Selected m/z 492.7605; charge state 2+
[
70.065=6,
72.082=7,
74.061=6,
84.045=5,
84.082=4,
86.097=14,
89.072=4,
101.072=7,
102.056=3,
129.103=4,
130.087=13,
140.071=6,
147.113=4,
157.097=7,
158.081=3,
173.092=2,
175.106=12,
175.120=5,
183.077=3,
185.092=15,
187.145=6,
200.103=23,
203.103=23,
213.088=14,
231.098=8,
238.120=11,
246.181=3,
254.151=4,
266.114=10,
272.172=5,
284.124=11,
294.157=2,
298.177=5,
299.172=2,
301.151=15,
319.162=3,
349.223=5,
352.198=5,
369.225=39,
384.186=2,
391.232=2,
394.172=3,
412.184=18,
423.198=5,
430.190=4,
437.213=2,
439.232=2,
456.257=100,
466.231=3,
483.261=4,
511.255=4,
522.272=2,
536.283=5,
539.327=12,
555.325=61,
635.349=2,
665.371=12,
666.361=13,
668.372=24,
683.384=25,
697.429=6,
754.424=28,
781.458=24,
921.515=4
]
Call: ETAQVSPPR
Probability: 99%
Also possible: none
PTMs: none | Formula: C41H69N13O15 | Mass error: +2.9 ppm | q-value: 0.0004 | Source protein: Brefeldin A-inhibited guanine nucleotide-exchange protein 3 (ARFGEF3, Q5TH69) | Position in protein: 1865-1873
Assignments: 70.065 = imm(P); 72.082 = imm(V); 74.061 = imm(T); 84.045 = imm(E-H2O); 101.072 = imm(Q); 102.056 = a1; 157.097 = int. SP-CO; 173.092 = int. TA; 175.120 = y1; 185.092 = int. SP; 200.103 = int. AQ; 203.103 = a2; 213.088 = b2-H2O; 231.098 = b2; 272.172 = y2; 284.124 = b3-H2O; 299.172 = int. AQV; 301.151 = int. TAQ; 352.198 = y3-NH3; 369.225 = y3; 412.184 = b4-H2O; 430.190 = b4; 439.232 = y4-NH3; 456.257 = y4; 511.255 = b5-H2O; 555.325 = y5; 665.371 = y6-H2O; 666.361 = y6-NH3; 683.384 = y6; 754.424 = y7

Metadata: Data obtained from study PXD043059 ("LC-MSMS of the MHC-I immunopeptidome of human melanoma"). The biological source of the sample is Homo sapiens. Sample conditions: extract: MHC class I immunoprecipitated peptides. Which protease was used? None; the peptides were measured undigested. Instrument used: orbitrap.